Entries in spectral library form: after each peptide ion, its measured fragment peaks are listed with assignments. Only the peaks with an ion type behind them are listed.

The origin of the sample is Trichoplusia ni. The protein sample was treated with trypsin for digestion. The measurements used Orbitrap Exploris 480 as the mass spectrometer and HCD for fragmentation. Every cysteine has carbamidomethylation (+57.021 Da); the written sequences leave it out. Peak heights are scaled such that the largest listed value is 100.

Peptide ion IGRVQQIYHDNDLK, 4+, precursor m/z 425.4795
129.102/100 y1-H2O
130.086/61 y1-NH3
136.076/52 Y immonium
143.118/11 a2
147.113/94 y1
260.197/73 y2
371.180/9 y6(2+)
441.257/16 internal-GRVQ
482.164/27 internal-HDND
489.268/10 y4
510.264/10 y12(3+)
529.271/29 y13(3+)
604.294/16 y5
654.405/13 a6
682.402/34 b6
720.356/10 b12(2+)
741.354/34 y6
904.416/21 y7
Chance of being right: 99%

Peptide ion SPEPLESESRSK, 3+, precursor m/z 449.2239
129.102/35 y1-H2O
130.086/26 y1-NH3
147.113/23 y1
157.097/42 a2
185.092/41 b2
314.134/13 b3
340.187/18 internal-EPL
344.849/16 y9(3+)
347.181/15 y6(2+)
402.698/15 y7-H2O(2+)
420.214/26 y11(3+)
468.244/14 y8(2+)
477.276/30 y4
507.764/27 y9-H2O(2+)
516.769/100 y9(2+)
572.287/27 y10-H2O(2+)
581.293/9 y10(2+)
606.324/17 y5
693.352/59 y6
804.386/12 y7-H2O
822.396/63 y7
935.480/28 y8
Chance of being right: 99%

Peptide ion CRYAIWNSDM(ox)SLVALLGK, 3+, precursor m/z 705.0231
129.102/15 y1-H2O
147.113/22 y1
159.091/70 W immonium
204.134/63 y2
301.128/18 internal-WN
317.219/31 y3
501.340/15 y5
551.242/33 b4
600.410/33 y6
636.331/36 a5
664.325/100 b5
800.526/46 y8
850.408/45 b6
964.446/15 b7
Chance of being right: 99%

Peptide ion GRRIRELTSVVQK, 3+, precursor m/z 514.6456
129.102/53 y1-H2O
130.086/28 y1-NH3
147.113/38 y1
197.104/4 b2-NH3
214.130/2 b2
228.134/4 internal-VQ
257.161/18 y2-H2O
258.145/31 y2-NH3
275.171/9 y2
320.211/12 b5(2+)
357.212/3 y3-NH3
374.239/3 y3
508.641/11 parent-H2O(3+)
508.970/56 parent-NH3(3+)
526.309/21 b9-H2O(2+)
535.315/10 b9(2+)
575.844/5 b10-H2O(2+)
576.336/19 b10-NH3(2+)
584.849/84 b10(2+)
625.379/5 b11-H2O(2+)
625.871/25 b11-NH3(2+)
634.383/100 b11(2+)
664.905/5 y11(2+)
689.899/22 b12-NH3(2+)
698.412/42 b12(2+)
698.910/47 b12(2+)+i
Chance of being right: 99%